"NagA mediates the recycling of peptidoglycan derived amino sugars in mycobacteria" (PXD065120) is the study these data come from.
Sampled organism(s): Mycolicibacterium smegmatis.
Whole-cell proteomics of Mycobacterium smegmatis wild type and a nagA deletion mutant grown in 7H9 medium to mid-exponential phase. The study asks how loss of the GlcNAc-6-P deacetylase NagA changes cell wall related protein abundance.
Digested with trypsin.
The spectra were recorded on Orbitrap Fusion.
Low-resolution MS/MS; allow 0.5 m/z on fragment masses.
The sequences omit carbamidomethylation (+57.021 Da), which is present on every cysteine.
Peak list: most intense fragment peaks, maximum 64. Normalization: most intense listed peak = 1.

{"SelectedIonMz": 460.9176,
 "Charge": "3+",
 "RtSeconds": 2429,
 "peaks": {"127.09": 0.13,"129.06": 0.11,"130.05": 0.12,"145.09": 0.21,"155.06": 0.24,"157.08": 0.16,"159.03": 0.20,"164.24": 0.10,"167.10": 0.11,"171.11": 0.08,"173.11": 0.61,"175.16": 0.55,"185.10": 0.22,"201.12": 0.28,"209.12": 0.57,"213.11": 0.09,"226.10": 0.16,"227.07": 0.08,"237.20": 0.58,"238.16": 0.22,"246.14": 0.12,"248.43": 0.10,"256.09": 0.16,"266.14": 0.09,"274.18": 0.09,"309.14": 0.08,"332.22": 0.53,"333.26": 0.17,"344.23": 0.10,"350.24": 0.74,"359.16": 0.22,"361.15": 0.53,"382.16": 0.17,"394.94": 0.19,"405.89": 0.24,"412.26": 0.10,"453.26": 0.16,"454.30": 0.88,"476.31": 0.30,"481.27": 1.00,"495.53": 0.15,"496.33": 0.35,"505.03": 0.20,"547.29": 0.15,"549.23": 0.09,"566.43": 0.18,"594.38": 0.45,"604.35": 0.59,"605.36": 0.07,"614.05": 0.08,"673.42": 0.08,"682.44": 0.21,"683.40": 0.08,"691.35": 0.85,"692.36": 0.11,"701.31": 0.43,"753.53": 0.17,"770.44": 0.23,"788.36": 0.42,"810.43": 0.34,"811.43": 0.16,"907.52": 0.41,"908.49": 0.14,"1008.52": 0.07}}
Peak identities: 175.16 -> y1; 246.14 -> y2; 359.16 -> y3; 496.33 -> y4; 682.44 -> y5; 753.53 -> y6; 810.43 -> y7; 405.89 -> y7(2+); 907.52 -> y8; 454.30 -> y8(2+); 1008.52 -> y9; 505.03 -> y9(2+); 173.11 -> b2; 274.18 -> b3; 350.24 -> b8(2+); 157.08 -> y1-H2O; 171.11 -> y3-H2O(2+); 155.06 -> b2-H2O; 256.09 -> b3-H2O; 145.09 -> a2; 159.03 -> immonium W; 683.40 -> y5 13C; 811.43 -> y7 13C; 908.49 -> y8 13C
Match: ATTVTPGAWHLAR (very high)
Formula: C62H97N19O17
Precursor error: -0.0 ppm
Bond coverage: 11 of 12
Order taken from the database: A1-T2